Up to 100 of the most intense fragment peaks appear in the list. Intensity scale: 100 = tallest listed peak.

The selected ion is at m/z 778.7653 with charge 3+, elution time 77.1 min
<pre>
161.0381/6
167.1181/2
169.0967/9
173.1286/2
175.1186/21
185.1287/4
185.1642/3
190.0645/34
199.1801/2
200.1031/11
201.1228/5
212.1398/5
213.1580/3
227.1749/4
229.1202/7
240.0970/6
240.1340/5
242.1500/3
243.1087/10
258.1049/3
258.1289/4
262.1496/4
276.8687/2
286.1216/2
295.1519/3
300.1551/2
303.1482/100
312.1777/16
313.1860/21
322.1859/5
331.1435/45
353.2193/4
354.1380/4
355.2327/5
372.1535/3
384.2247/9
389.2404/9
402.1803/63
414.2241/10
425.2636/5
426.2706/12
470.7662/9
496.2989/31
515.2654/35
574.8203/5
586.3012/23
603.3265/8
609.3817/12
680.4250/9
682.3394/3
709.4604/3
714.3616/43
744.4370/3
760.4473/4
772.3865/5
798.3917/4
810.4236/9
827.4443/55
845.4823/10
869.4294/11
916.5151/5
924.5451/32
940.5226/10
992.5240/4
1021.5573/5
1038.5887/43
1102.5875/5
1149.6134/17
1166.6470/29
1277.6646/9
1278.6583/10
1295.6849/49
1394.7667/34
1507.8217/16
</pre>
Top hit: [Carbamidomethyl]-C[Carbamidomethyl]IALAQLLVEQNFPAIAIHR (75%)
Assignments: 175.1186 = y1; 312.1777 = y2; 425.2636 = y3; 496.2989 = y4; 609.3817 = y5; 680.4250 = y6; 389.2404 = y7^2+; 924.5451 = y8; 1038.5887 = y9; 1166.6470 = y10; 1295.6849 = y11; 1394.7667 = y12; 1507.8217 = y13; 331.1435 = b2; 402.1803 = b3; 515.2654 = b4; 586.3012 = b5; 714.3616 = b6; 827.4443 = b7; 940.5226 = b8; 295.1519 = y2-17; 760.4473 = y7-17; 1021.5573 = y9-17; 1149.6134 = y10-17; 1277.6646 = y11-18; 1278.6583 = y11-17; 810.4236 = b7-17; 190.0645 = a1; 303.1482 = a2; 169.0967 = int PA; 185.1287 = int IA; 185.1642 = int LV-28; 199.1801 = int LL-28; 200.1031 = int AQ; 201.1228 = int VE-28; 213.1580 = int LV; 227.1749 = int LL; 229.1202 = int VE; 242.1500 = int QL; 243.1087 = int QN; 313.1860 = int LAQ; 322.1859 = int AIH; 353.2193 = int PAIA; 354.1380 = int EQN-18; 355.2327 = int QLL; 372.1535 = int EQN; 384.2247 = int ALAQ; 426.2706 = int LAQL

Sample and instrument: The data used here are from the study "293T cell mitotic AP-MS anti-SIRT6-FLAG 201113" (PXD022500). Biological source: Homo sapiens. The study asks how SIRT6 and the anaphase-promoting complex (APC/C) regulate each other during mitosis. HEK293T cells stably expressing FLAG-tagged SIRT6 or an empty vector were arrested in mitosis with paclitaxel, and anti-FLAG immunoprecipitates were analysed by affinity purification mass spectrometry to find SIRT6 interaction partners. Digestion: trypsin. Instrument used: Q Exactive HF. Fragmentation used: HCD.